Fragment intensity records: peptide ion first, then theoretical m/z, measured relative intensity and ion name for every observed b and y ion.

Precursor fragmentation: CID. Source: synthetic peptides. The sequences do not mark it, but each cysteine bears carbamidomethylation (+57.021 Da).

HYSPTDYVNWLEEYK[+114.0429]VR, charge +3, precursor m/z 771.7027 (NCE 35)
[
243.111 1 <b4(2+)>
274.187 12 <y2>
301.130 15 <b2>
340.198 7 <y4(2+)>
388.162 3 <b3>
432.680 6 <b7(2+)>
469.241 2 <y6(2+)>
482.214 8 <b8(2+)>
516.325 34 <y3>
525.783 6 <y7(2+)>
539.235 5 <b9(2+)>
586.262 2 <b5>
618.822 17 <y8(2+)>
632.275 45 <b10(2+)>
675.844 13 <y9(2+)>
679.389 42 <y4>
688.817 10 <b11(2+)>
701.289 19 <b6>
725.378 3 <y10(2+)>
753.338 14 <b12(2+)>
806.910 6 <y11(2+)>
808.431 48 <y5>
817.860 5 <b13(2+)>
864.352 27 <b7>
899.391 6 <b14(2+)>
914.947 2 <y13(2+)>
937.474 100 <y6>
963.421 48 <b8>
1020.460 9 <b15(2+)>
1050.558 43 <y7>
1069.995 11 <b16(2+)>
1077.464 49 <b9>
1088.521 7 <y16(2+)>
1236.637 8 <y8>
1263.543 19 <b10>
1350.680 9 <y9>
1376.627 8 <b11>
1505.670 3 <b12>
1634.712 2 <b13>
1797.776 2 <b14>
]

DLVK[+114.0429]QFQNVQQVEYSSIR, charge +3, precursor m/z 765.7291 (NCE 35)
[
229.118 6 <b2>
285.666 2 <b4(2+)>
288.203 5 <y2>
313.169 3 <y5(2+)>
328.187 8 <b3>
375.235 13 <y3>
377.690 2 <y6(2+)>
423.229 1 <b6(2+)>
427.224 5 <y7(2+)>
462.267 24 <y4>
487.259 9 <b7(2+)>
491.254 5 <y8(2+)>
544.280 7 <b8(2+)>
555.283 14 <y9(2+)>
570.325 12 <b4>
593.814 19 <b9(2+)>
604.817 10 <y10(2+)>
625.330 44 <y5>
657.844 23 <b10(2+)>
661.839 19 <y11(2+)>
698.383 20 <b5>
721.873 53 <b11(2+)>
725.868 20 <y12(2+)>
754.373 64 <y6>
771.407 8 <b12(2+)>
799.402 22 <y13(2+)>
835.928 27 <b13(2+)>
845.452 19 <b6>
853.441 36 <y7>
863.431 13 <y14(2+)>
917.460 15 <b14(2+)>
960.976 27 <b15(2+)>
973.510 100 <b7>
981.500 20 <y8>
984.500 41 <y15(2+)>
1004.492 6 <b16(2+)>
1034.035 14 <y16(2+)>
1087.553 15 <b8>
1090.577 5 <y17(2+)>
1109.559 20 <y9>
1186.621 15 <b9>
1208.627 2 <y10>
1314.680 5 <b10>
1322.670 2 <y11>
1442.739 2 <b11>
]

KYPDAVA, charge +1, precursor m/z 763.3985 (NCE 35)
[
292.166 3 <b2>
472.240 100 <y5>
504.245 32 <b4>
575.282 19 <b5>
635.304 89 <y6>
674.351 95 <b6>
]

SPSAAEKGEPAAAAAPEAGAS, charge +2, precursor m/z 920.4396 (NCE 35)
[
305.146 1 <y4>
513.249 5 <b11(2+)>
531.241 59 <y6>
543.241 3 <b6>
584.286 3 <b13(2+)>
602.278 21 <y7>
619.804 1 <b14(2+)>
655.323 6 <b15(2+)>
671.336 6 <b7>
673.315 7 <y8>
703.849 2 <b16(2+)>
728.357 2 <b8>
744.352 9 <y9>
768.370 5 <b17(2+)>
803.889 12 <b18(2+)>
815.389 6 <y10>
832.400 14 <b19(2+)>
857.400 47 <b9>
867.918 54 <b20(2+)>
886.427 2 <y11>
983.479 39 <y12>
1025.490 5 <b11>
1096.527 20 <b12>
1112.522 2 <y13>
1167.564 20 <b13>
1169.543 6 <y14>
1238.601 32 <b14>
1297.638 2 <y15>
1309.638 100 <b15>
1426.681 2 <y16>
1535.734 2 <b17>
]

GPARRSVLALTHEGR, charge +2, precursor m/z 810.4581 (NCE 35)
[
232.140 7 <y2>
538.321 7 <b5>
630.370 13 <b12(2+)>
694.891 40 <b13(2+)>
723.402 100 <b14(2+)>
724.421 20 <b7>
783.411 13 <y7>
1082.595 33 <y10>
1259.733 7 <b12>
1388.776 27 <b13>
1445.797 13 <b14>
]

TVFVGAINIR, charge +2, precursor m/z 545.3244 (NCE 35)
[
175.119 2 <y1>
201.123 19 <b2>
288.203 4 <y2>
348.192 25 <b3>
402.246 17 <y3>
445.266 97 <y8(2+)>
447.260 34 <b4>
494.801 1 <y9(2+)>
504.282 9 <b5>
515.330 21 <y4>
575.319 9 <b6>
586.367 16 <y5>
643.389 100 <y6>
688.403 8 <b7>
742.457 33 <y7>
802.446 3 <b8>
889.525 89 <y8>
915.530 4 <b9>
]

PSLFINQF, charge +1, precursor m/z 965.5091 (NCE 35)
[
298.176 6 <b3>
408.188 13 <y3>
445.245 22 <b4>
521.272 6 <y4>
558.329 58 <b5>
668.340 19 <y5>
672.372 29 <b6>
781.424 17 <y6>
800.430 100 <b7>
868.456 2 <y7>
]